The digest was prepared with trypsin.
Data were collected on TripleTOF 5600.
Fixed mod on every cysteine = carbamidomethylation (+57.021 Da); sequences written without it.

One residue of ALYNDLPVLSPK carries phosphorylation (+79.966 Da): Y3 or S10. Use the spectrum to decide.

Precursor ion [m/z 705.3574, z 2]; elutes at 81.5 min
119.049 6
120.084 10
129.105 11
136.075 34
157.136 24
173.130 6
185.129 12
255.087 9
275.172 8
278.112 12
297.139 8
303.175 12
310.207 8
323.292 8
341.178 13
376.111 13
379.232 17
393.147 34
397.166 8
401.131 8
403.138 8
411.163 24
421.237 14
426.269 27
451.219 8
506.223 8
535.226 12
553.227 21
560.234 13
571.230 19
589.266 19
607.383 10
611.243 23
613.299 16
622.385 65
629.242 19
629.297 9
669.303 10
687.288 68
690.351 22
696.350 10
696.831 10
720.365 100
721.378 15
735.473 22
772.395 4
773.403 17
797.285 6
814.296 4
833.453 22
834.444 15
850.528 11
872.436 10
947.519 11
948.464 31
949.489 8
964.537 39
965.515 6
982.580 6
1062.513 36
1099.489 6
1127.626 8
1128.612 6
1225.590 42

The answer is S10, corresponding to ALYNDLPVLS[Phospho]PK. Agreement with y_6 at 720.365, y_8 at 948.464 and y_9 at 1062.513 is found for S10 but not for Y3.

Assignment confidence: firm, 99%
Explained peaks:
y_6: 720.365
y_6-H3PO4: 622.385
y_10: 1225.590
y_9-H3PO4: 964.537
y_9: 1062.513
immonium Y: 136.075
y_3-H2O: 393.147
y_8: 948.464
y_4-H3PO4: 426.269
a_2: 157.136
y_3: 411.163
y_7: 833.453
b_6: 690.351
y_7-H3PO4: 735.473
y_10++: 613.299
b_5-NH3: 560.234
b_2: 185.129
int. YN: 278.112
p-H2O++: 696.350
p-NH3++: 696.831
int. LYND: 506.223
y_10-H3PO4: 1127.626